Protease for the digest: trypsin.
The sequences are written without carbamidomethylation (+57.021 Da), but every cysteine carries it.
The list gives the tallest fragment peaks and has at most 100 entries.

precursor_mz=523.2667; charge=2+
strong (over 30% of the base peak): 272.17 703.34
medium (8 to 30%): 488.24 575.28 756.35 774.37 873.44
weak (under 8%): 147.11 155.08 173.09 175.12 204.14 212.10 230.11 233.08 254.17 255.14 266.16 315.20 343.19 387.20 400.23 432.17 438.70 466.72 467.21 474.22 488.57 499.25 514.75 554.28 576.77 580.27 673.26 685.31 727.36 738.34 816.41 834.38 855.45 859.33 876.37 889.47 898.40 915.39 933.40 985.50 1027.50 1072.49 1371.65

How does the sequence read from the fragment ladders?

Converting the precursor at m/z 523.2667 (2+) to neutral mass gives 1044.519 Da.

y series, C-terminal end first, starting from the mass of water plus a proton (19.018):
y1 175.12: +156.10 = R
y2 272.17: +97.05 = P
y3 387.20: +115.03 = D
y5 575.28: +188.08 = a gap (could be G + M, or S + T, in either order)
y6 703.34: +128.06 = Q
y7 816.41: +113.07 = L/I
y8 873.44: +57.03 = G
Whole peptide (MH+) minus the last y ion: 172.09 = a gap (could be A + T, in either order)

The b series goes from the N-terminus, and its starting value is a proton (1.007):
b2 173.09: +172.08 = a gap (could be A + T, in either order)
b3 230.11: +57.02 = G
b? 774.37: +544.26 = a gap that this step does not resolve
Going from the last b ion to the whole peptide (MH+ minus water): 253.15 = a gap (could be P + R, in either order)

That gives <gap 172.08>GLQ<gap 188.08>DPR; these steps do not settle the rest. Leu and Ile weigh the same, so both are written L.

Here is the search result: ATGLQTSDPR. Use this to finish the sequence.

172.08: AT, 172.085 by calculation
188.08: TS, 188.080 by calculation
Peptide mass: 1044.520 Da (calculated).

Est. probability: 0.99
Labelled peaks: 173.09 is b2 | 175.12 is y1 | 212.10 is b3-H2O | 230.11 is b3 | 255.14 is y2-NH3 | 272.17 is y2 | 387.20 is y3 | 432.17 is QTSD internal | 514.75 is precursor-NH3++ | 575.28 is y5 | 685.31 is y6-H2O | 703.34 is y6 | 756.35 is b8-H2O | 774.37 is b8 | 816.41 is y7 | 873.44 is y8